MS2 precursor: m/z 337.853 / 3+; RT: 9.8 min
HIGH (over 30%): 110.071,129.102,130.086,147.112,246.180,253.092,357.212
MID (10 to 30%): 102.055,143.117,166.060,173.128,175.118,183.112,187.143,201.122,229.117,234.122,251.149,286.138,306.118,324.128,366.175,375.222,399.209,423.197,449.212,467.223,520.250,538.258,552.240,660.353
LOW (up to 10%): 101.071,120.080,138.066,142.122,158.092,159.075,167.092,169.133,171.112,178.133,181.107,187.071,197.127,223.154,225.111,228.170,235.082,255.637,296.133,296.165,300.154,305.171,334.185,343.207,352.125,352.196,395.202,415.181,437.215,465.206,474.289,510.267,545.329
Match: TIHDAVEVK
Conf.: 0.99
Modified residues: none
Formula: C44H74N12O15
Theoretical neutral mass: 1010.5397 Da
Intensity explained: 80%
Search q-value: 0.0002
Measured neutral mass: 1010.537 Da
Residues whose order the peaks leave open: T1-I2
Matched peaks: 102.055 (imm(E)); 110.071 (imm(H)); 129.102 (y1-H2O); 130.086 (y1-NH3); 143.117 (int. AV-CO); 147.112 (y1); 159.075 (int. DA-CO); 171.112 (int. AV); 187.071 (int. DA); 187.143 (a2); 197.127 (b2-H2O); 201.122 (int. VE-CO); 223.154 (int. IH-CO); 225.111 (b4-H2O^2+); 228.170 (y2-H2O); 229.117 (int. VE); 246.180 (y2); 251.149 (int. IH); 253.092 (int. HD); 286.138 (int. DAV); 300.154 (int. AVE); 324.128 (int. HDA); 334.185 (b3-H2O); 352.196 (b3); 357.212 (y3-H2O); 366.175 (int. IHD); 375.222 (y3); 399.209 (y7^2+); 415.181 (int. DAVE); 423.197 (int. HDAV); 437.215 (int. IHDA); 449.212 (b4-H2O); 467.223 (b4); 474.289 (y4); 510.267 (a5); 520.250 (b5-H2O); 538.258 (b5); 545.329 (y5); 660.353 (y6)

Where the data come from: Protein cleavage by trypsin. Instrument and fragmentation method: Q Exactive HF, HCD.